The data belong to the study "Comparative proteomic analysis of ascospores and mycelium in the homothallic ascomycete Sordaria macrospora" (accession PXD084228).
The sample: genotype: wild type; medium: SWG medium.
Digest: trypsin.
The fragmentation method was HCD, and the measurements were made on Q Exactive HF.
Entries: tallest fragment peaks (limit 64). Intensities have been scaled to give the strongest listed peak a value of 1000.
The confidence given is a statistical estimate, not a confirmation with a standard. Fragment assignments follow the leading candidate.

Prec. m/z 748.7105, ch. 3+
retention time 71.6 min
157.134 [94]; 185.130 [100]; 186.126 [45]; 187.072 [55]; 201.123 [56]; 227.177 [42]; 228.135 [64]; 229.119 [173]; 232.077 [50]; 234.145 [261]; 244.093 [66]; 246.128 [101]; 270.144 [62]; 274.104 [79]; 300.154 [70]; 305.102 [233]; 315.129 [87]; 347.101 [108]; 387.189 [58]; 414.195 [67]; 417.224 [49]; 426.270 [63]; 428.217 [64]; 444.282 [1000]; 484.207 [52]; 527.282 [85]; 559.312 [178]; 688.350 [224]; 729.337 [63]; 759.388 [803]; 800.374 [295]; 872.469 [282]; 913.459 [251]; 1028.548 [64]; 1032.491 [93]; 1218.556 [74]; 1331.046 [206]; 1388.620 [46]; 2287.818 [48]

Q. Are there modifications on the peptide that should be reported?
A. Yes. The peptide carries the following: carbamidomethylation on C13.

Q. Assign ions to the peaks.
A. 234.145 [y2] | 444.282 [y4] | 559.312 [y5] | 688.350 [y6] | 759.388 [y7] | 872.469 [y8] | 1032.491 [y9] | 1218.556 [y11] | 185.130 [b2] | 300.154 [b3] | 428.217 [b4] | 527.282 [b5] | 729.337 [b7] | 800.374 [b8] | 913.459 [b9] | 426.270 [y4-18] | 157.134 [a2] | 187.072 [int. AD] | 201.123 [int. LS] | 227.177 [int. IL] | 228.135 [int. QV] | 229.119 [int. LD] | 232.077 [int. AC(cam)] | 244.093 [int. DQ] | 274.104 [int. SDA] | 315.129 [int. ADQ] | 347.101 [int. DAC(cam)] | 387.189 [int. SDAI] | 414.195 [int. ADQV]

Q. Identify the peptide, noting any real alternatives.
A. IADQVSDAILDAC(cam)LAEDPLSK
Conf.: near certain
Other contenders: -

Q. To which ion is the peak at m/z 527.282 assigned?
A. At m/z 527.282: b5, corresponding to the first 5 residues (IADQV), charge 1+.

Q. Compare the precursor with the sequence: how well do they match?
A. The calculated m/z equals 748.7070; accordingly, the error equals +4.7 ppm.